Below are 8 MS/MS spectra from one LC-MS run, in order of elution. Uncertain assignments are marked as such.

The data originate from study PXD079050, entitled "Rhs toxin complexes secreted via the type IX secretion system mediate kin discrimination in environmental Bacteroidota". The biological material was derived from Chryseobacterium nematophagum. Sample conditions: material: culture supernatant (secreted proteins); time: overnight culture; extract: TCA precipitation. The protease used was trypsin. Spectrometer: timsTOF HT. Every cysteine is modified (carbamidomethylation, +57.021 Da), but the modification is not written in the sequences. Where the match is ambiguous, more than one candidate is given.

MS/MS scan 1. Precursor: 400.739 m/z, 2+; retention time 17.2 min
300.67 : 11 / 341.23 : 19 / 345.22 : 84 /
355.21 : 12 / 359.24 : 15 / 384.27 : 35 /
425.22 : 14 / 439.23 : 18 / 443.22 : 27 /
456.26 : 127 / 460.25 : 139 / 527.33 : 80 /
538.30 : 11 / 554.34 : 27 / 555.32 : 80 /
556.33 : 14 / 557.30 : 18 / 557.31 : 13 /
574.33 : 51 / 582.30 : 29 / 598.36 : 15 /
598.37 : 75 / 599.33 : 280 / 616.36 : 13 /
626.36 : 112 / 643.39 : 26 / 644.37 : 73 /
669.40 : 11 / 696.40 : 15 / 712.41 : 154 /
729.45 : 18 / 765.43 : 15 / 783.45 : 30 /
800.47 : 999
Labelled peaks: b3 341.23; y3 345.22; b4-NH3 439.23; y4-NH3 443.22; b4 456.26; y4 460.25; a5 527.33; b5-NH3 538.30; b5 555.32; a6 598.37; y5-NH3 599.33; y5 616.36; b6 626.36; y6-NH3 712.41; y6 729.45; prec 800.47
First choice: ALRDVAR
Estimated confidence: 99%
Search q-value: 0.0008

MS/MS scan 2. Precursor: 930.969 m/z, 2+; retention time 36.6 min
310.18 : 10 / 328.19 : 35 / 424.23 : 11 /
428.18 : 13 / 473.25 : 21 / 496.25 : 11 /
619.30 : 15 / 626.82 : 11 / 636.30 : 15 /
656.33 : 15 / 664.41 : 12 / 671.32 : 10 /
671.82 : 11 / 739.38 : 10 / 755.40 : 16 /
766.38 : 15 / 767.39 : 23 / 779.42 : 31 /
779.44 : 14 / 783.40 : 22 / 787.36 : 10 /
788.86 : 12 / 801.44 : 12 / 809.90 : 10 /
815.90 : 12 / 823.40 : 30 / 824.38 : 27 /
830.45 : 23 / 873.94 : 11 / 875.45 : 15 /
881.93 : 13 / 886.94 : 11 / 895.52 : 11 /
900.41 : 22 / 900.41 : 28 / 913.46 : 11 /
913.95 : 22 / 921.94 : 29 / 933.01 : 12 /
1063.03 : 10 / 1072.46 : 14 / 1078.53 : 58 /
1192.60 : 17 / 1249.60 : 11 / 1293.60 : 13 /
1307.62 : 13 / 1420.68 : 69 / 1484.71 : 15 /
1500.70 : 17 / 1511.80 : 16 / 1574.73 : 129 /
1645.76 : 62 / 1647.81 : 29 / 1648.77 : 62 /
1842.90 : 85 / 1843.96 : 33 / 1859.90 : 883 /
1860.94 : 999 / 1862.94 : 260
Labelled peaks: b3-H2O 310.18; b3 328.19; y5 664.41; a8 755.40; b8-NH3 766.38; y14^2 767.39; y6 779.42; b8 783.40; y15-H2O^2 815.90; y9 1078.53; y10 1192.60; y11 1249.60; b13-NH3 1293.60; y13 1420.68; y15 1648.77; prec 1860.94
First choice: VIDLNGGNPSDDIKFEK
Estimated confidence: 90%
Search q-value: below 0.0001

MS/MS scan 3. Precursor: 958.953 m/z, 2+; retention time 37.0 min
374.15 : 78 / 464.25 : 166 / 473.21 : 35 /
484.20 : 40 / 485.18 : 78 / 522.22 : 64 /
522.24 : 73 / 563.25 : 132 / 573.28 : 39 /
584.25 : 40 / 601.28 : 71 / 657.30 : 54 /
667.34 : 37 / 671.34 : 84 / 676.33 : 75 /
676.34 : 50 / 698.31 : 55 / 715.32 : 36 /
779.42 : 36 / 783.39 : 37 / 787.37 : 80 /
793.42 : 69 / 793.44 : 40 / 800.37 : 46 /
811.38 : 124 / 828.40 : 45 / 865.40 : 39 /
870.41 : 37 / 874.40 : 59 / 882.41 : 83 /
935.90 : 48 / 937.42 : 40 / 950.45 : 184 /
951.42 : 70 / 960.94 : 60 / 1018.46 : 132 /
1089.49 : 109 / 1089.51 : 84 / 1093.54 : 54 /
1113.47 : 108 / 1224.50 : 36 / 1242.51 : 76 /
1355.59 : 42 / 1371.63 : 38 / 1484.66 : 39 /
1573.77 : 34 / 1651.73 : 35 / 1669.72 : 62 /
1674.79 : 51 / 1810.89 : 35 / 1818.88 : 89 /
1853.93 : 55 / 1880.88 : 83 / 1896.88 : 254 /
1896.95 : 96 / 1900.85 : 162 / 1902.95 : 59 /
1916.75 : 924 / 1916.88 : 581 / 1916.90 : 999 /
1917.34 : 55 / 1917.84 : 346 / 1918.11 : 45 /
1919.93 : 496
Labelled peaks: b3 374.15; b4-H2O 484.20; b4-NH3 485.18; a5 573.28; b5-NH3 584.25; b5 601.28; b6 715.32; y6 787.37; b7-NH3 811.38; b7 828.40; y7 874.40; b8-NH3 882.41; prec-NH3^2 950.45; y9 1018.46; y10 1089.49; y15 1674.79; prec 1916.88
First choice: QNMQVNLAGSSSQFSYR
Estimated confidence: 99%
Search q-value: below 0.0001
Looks chimeric with: TFNAEIESEDDSFTNAK (2+), giving b5 563.25; y6 667.34; b6 676.33; y10 1113.47; y11 1242.51; y12 1355.59; y15 1669.72

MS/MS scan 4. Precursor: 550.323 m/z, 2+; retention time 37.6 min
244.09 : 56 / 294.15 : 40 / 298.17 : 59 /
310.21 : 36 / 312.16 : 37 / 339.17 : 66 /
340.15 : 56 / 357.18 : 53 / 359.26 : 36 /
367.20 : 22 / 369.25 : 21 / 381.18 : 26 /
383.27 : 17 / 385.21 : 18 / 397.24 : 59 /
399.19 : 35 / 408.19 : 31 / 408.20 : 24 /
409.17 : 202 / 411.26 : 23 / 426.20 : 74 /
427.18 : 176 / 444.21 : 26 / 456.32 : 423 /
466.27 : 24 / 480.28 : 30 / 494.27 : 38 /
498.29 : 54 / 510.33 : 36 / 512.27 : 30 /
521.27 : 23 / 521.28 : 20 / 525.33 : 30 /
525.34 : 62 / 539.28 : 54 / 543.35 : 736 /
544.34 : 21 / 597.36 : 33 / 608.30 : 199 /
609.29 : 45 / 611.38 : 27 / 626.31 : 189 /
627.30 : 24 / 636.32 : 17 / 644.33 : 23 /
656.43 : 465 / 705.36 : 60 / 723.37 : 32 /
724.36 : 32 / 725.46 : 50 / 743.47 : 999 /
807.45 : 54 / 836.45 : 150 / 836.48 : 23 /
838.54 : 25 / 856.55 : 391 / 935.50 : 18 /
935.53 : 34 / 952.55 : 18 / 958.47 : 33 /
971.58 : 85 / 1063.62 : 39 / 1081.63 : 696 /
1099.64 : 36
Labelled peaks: b2 244.09; int. ISP 298.17; b3-H2O 339.17; b3-NH3 340.15; b3 357.18; y3 359.26; int. SISP 385.21; int. SPIV 397.24; int. ISPI 411.26; b4-H2O 426.20; b4-NH3 427.18; b4 444.21; y4 456.32; y5-H2O 525.34; b5-H2O 539.28; y5 543.35; b6-H2O 626.31; b6-NH3 627.30; b6 644.33; y6 656.43; b7-H2O 723.37; b7-NH3 724.36; y7-H2O 725.46; y7 743.47; b8-H2O 836.45; y8-H2O 838.54; y8 856.55; b9-H2O 935.53; y9 971.58; prec 1099.64
First choice: QDLSISPIVK
Estimated confidence: 99%
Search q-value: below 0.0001

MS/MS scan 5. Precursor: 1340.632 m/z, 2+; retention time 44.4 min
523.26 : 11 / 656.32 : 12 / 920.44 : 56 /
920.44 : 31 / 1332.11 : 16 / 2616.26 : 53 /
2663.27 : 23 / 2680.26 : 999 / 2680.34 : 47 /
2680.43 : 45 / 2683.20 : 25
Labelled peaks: y4 523.26; b7 656.32; y7 920.44; prec-NH3^2 1332.11; prec 2680.26
First choice: AGDADIIVAGGMENM(ox)SLVPHYYNAR
Estimated confidence: 30%
Other contenders: AGDADIIVAGGM(ox)ENMSLVPHYYNAR (30%); anything else (40%)
Localization is not certain.

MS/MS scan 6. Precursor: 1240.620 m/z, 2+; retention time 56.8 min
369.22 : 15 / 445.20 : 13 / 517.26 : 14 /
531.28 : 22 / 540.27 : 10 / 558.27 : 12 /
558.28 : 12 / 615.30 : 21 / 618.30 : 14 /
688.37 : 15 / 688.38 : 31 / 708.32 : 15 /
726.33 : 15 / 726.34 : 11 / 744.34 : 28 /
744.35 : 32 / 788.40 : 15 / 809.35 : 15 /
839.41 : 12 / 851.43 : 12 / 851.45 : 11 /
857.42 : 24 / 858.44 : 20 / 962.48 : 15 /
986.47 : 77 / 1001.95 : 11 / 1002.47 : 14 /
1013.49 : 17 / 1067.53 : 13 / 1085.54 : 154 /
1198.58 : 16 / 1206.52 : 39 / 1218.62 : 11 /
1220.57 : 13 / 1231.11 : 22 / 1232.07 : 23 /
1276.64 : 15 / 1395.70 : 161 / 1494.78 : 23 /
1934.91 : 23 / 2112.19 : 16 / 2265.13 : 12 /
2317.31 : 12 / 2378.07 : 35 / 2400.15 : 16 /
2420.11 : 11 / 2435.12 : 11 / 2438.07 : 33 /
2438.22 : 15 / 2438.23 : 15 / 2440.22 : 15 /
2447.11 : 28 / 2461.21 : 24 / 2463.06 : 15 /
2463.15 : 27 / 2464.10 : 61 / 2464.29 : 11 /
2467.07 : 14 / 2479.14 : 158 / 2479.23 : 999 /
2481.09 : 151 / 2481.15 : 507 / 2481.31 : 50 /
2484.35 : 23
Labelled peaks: b4 445.20; b5-H2O 540.27; b5 558.28; b6 615.30; y6 688.38; b7-H2O 726.33; b7 744.34; b8-H2O 839.41; y7 851.43; b8 857.42; b9 986.47; b10-H2O 1067.53; b10 1085.54; b13 1395.70; y13 1494.78
First choice: ESDLLGELEVPVNAYYGVQTQR
Estimated confidence: 90%
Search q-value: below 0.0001

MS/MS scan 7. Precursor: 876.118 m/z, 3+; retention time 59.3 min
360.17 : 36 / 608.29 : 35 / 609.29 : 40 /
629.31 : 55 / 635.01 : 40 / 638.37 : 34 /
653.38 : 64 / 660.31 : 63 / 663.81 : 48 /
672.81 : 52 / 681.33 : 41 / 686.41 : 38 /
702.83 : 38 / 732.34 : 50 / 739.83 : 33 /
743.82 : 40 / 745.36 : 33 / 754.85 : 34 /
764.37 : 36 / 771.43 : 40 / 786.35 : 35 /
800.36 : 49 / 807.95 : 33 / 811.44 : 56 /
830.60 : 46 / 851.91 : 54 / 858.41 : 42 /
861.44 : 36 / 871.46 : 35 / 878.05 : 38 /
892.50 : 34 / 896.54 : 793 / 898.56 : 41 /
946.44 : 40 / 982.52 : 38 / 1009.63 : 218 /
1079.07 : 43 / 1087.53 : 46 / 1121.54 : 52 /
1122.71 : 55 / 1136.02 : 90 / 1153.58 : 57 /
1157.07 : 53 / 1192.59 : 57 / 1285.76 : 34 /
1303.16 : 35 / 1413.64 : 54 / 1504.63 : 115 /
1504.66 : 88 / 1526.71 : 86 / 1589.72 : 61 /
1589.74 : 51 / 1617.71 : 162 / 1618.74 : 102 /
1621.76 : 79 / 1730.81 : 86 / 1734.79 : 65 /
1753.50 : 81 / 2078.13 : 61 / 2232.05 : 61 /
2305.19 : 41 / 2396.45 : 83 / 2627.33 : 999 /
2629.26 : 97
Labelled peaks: b11^2 608.29; b12-H2O^2 663.81; b12^2 672.81; y6 686.41; b13-H2O^2 743.82; b14-H2O^2 800.36; y8 896.54; y9 1009.63; y10 1122.71; b13 1504.63; a14 1589.72; b14 1617.71; b15 1730.81
First choice: ETYQHGGISLEECIIPISILEPK
Estimated confidence: 90%
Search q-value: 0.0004

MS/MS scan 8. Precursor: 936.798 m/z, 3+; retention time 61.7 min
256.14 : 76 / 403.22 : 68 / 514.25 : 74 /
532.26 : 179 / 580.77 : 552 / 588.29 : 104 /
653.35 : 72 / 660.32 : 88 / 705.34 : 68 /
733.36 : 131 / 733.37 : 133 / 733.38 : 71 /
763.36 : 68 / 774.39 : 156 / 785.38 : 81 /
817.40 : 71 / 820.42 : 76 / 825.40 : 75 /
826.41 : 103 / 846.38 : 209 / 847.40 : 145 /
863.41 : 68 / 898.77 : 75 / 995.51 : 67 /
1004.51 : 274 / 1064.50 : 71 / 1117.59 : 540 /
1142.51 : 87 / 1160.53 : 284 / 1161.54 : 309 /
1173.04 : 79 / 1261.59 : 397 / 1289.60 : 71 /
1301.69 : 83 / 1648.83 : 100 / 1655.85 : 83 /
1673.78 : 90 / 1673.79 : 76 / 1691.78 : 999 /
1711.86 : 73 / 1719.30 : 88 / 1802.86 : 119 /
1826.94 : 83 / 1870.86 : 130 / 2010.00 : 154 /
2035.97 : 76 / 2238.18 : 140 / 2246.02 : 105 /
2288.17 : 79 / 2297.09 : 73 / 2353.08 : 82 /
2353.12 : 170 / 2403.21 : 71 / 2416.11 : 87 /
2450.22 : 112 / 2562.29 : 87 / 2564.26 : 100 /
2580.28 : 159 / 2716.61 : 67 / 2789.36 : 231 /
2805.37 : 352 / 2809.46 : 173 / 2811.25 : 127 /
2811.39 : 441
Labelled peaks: int. PWFT 532.26; y10^2 580.77; y6 733.36; b7 763.36; y7-NH3 817.40; y14^2 846.38; b9 1004.51; b10 1117.59; y10-H2O 1142.51; y10 1160.53; y10 13C 1161.54; y11 1261.59; b14 1648.83; y14-H2O 1673.78; y14 1691.78; b21 2416.11
First choice: LAGTQYEQLIPWFTPNDTPENAFR
Estimated confidence: 90%
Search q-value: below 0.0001